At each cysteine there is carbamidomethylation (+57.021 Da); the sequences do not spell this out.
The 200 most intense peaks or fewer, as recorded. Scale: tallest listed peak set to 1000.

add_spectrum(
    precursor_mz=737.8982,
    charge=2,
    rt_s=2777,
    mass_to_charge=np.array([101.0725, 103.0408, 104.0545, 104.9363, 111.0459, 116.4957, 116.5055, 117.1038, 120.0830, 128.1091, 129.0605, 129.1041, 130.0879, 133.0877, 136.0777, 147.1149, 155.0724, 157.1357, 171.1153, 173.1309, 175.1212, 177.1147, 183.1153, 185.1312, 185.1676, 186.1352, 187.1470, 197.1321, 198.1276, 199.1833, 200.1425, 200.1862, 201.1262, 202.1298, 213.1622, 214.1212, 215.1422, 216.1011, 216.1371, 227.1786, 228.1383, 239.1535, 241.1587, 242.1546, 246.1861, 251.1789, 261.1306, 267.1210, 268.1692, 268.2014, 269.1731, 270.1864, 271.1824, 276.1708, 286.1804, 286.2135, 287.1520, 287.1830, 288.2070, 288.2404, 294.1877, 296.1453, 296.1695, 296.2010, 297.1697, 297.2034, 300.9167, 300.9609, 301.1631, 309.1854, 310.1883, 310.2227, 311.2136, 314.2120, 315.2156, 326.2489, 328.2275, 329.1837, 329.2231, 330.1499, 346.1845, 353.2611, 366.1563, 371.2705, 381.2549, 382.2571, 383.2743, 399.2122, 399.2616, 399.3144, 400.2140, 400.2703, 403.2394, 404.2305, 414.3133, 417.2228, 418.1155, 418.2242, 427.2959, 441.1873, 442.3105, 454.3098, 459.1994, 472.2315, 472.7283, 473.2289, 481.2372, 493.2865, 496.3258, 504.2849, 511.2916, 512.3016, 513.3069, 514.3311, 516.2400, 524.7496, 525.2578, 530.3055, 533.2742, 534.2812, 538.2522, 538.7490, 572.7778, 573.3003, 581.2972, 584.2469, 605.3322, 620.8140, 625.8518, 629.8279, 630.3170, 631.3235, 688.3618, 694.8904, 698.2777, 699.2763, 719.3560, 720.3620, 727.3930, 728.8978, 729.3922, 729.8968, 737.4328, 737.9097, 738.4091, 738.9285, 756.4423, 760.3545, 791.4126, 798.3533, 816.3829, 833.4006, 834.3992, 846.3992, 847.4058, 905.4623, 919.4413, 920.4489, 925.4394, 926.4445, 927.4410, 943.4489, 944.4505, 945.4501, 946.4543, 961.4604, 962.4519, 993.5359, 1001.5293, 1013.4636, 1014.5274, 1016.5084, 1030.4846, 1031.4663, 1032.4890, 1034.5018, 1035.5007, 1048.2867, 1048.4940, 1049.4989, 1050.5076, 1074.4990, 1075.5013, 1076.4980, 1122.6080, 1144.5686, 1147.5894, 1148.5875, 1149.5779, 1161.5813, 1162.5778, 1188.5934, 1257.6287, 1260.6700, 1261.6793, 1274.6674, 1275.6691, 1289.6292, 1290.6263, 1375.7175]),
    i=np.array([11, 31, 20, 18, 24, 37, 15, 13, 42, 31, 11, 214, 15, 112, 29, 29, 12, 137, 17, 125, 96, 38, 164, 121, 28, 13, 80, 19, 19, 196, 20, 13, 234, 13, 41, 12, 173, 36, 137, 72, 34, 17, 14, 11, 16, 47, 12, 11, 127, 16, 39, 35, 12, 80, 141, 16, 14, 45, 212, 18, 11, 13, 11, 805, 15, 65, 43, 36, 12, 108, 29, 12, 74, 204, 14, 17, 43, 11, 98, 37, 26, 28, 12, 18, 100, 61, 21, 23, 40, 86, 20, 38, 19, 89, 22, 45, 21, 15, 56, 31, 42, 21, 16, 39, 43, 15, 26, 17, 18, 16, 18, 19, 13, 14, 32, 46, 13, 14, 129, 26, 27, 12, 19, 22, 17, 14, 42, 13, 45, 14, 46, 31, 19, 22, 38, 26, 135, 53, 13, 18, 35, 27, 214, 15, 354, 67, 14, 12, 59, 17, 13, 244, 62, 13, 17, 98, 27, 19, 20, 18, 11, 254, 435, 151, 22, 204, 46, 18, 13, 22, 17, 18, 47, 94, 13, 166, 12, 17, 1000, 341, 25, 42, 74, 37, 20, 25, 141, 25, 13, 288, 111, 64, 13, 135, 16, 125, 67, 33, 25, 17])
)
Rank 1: VTLISQNWEQTR
Match confidence: secure, 99%
Monoisotopic mass: 1473.7576 Da; Share of listed intensity explained: 48%; Protein: Uridine phosphorylase (CKN69_06845, A0A2R8A3M2); Organism: Carnobacterium divergens; Measured neutral mass: 1473.782 Da
Assigned peaks:
- 1048.4940: y8
- 296.2010: b3-H2O
- 1049.4989: y8 M+1
- 1161.5813: y9
- 943.4489: y7-H2O
- 833.4006: y6
- 201.1262: b2
- 314.2120: b3
- 961.4604: y7
- 199.1833: internal LI-CO
- 215.1422: internal TL
- 183.1153: b2-H2O
- 719.3560: y5
- 533.2742: y4
- 1274.6674: y10
- 173.1309: a2
- 1162.5778: y9 M+1
- 175.1212: y1
- 1031.4663: y8-NH3
- 404.2305: y3
- 276.1708: y2
- 187.1470: internal TL-CO
- 227.1786: internal LI
- 1275.6691: y10 M+1
- 297.2034: b3-H2O M+1
- 834.3992: y6 M+1
- 427.2959: b4
- 720.3620: y5 M+1
- 1030.4846: y8-H2O
- 524.7496: y8^2+
- 328.2275: internal TLI
- 472.2315: y7-H2O^2+
- 216.1011: internal SQ
- 481.2372: y7^2+
- 534.2812: y4 M+1
- 1050.5076: y8 M+2
- 688.3618: y11^2+
- 197.1321: internal TL-H2O
- 572.7778: y9-NH3^2+
- 1375.7175: y11
- 581.2972: y9^2+
- 286.2135: a3
- 756.4423: b7
- 514.3311: b5
- 315.2156: b3 M+1
- 1257.6287: y10-NH3
- 202.1298: b2 M+1
- 200.1862: internal LI-CO M+1
- 101.0725: Imm-Q
- 329.1837: internal ISQ
Likely also present: SKLIENWTTDLR, 2+, precursor 738.40. Ions: b2 216.1371, y2 288.2070, b3 329.2231, b4 442.3105, y4 504.2849, y5 605.3322, y6 791.4126, y7 905.4623, y8 1034.5018, y9 1147.5894, y10 1260.6700

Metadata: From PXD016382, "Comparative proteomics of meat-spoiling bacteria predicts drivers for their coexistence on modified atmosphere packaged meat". Protease: trypsin. Tandem mass spectra were obtained on Q Exactive HF-X by means of HCD fragmentation.